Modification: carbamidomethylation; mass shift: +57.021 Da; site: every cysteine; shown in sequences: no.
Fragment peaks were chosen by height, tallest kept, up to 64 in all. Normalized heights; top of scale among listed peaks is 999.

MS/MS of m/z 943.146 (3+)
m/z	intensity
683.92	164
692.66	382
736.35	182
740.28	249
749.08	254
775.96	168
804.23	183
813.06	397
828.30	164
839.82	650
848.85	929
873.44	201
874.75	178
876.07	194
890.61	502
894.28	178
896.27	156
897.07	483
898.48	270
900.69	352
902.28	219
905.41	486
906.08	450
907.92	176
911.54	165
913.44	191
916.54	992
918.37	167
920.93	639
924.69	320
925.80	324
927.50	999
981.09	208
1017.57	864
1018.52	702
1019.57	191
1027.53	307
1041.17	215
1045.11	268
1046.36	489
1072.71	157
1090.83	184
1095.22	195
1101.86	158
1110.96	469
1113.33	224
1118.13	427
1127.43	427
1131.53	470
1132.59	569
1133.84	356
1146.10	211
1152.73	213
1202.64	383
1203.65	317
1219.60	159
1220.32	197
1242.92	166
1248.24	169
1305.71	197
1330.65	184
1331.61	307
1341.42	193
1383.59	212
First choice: DQTPGKGTLEDQIIQANPALEAFGNAK picked at isotope +1 0.75
Explained peaks: y7 = 736.35; y10 = 1017.57; y11 = 1131.53; y12 = 1202.64; y13 = 1330.65; y17 2+ = 900.69; y24 3+ = 828.30; b9 = 898.48; b10 = 1027.53; b13 = 1383.59; b13 2+ = 692.66; b14 2+ = 749.08; b15 2+ = 813.06; b16 2+ = 848.85; b17 2+ = 905.41; b20 2+ = 1046.36; b21 2+ = 1110.96; b22 2+ = 1146.10; b23 2+ = 1219.60; b24 2+ = 1248.24; y10 iso1 = 1018.52; y12 iso1 = 1203.65

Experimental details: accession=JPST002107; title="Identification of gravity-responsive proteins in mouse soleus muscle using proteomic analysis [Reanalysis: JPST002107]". The sample derives from Mus musculus. Enzymatic digestion was performed using trypsin. Which instrument and fragmentation? LTQ Orbitrap Elite and CID. Fragment tolerance: 0.5 m/z.